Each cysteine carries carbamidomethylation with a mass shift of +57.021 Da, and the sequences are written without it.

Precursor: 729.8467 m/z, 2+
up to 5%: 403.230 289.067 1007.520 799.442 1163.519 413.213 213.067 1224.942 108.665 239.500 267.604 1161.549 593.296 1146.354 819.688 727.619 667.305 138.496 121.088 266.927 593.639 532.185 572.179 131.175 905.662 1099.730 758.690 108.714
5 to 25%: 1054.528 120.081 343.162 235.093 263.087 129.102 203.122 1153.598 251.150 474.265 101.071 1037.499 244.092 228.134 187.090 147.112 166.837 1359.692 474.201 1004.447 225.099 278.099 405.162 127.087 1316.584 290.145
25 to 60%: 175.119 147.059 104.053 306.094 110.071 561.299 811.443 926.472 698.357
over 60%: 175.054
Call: [+43.0058]-MMVQDLHSALDR (confidence 99%)
Modifications: carbamylation on the N-terminus
Formula: C59H99N19O20S2
Theoretical neutral mass: 1457.6755 Da
Intensity explained: 72%
Taxon: Homo sapiens
Precursor neutral mass: 1457.679 Da
Stretches of unproven order: none
Peak identities:
| m/z | ion |
|---|---|
| 101.071 | Imm-Q |
| 104.053 | Imm-M |
| 110.071 | Imm-H |
| 147.059 | a1 |
| 175.054 | b1 |
| 175.119 | y1 |
| 225.099 | int(HS) |
| 228.134 | int(VQ) |
| 244.092 | int(QD) |
| 251.150 | int(LH) |
| 278.099 | a2 |
| 290.145 | y2 |
| 306.094 | b2 |
| 343.162 | int(VQD) |
| 403.230 | y3 |
| 405.162 | b3 |
| 474.201 | int(MVQD) |
| 474.265 | y4 |
| 561.299 | y5 |
| 698.357 | y6 |
| 811.443 | y7 |
| 926.472 | y8 |
| 1037.499 | y9-17 |
| 1054.528 | y9 |
| 1153.598 | y10 |

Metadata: Sample organism: Homo sapiens. Experimental condition: clinical group: histologically normal; time: adult; material: monocytes; extract: basic reversed-phase peptide fractionation; method: basic reversed-phase fractionation, LTQ Orbitrap Velos; fraction: 10. Proteolytic enzyme: trypsin. For these spectra the fragmentation method was HCD.